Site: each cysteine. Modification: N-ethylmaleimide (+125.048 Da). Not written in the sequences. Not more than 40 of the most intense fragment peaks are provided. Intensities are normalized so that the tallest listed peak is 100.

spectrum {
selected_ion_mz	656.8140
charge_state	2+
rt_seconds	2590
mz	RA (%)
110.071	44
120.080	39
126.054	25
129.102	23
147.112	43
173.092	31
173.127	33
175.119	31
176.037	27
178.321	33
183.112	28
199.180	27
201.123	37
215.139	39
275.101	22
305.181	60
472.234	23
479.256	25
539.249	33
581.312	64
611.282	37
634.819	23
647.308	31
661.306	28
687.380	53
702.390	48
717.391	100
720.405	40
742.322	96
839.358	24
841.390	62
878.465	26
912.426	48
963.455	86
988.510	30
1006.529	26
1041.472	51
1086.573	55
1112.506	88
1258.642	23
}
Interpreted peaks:
  173.127 a2
  175.119 y1
  183.112 b2-H2O
  201.123 b2
  472.234 b5
  611.282 y5
  742.322 y6
  841.390 y7
  912.426 y8
  1041.472 y9
  1112.506 y10
Call: VTAEAVMYASDR
Certainty: 99%
Other possibilities: none
Mods: none
Molecular formula: C55H89N15O20S
Calculated mass: 1311.6129 Da
Precursor neutral mass: 1311.613 Da

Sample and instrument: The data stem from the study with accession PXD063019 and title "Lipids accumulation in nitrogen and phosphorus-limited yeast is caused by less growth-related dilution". Species in the dataset: Yarrowia lipolytica and Rhodotorula toruloides. Proteolysis: trypsin. Fragmented by HCD.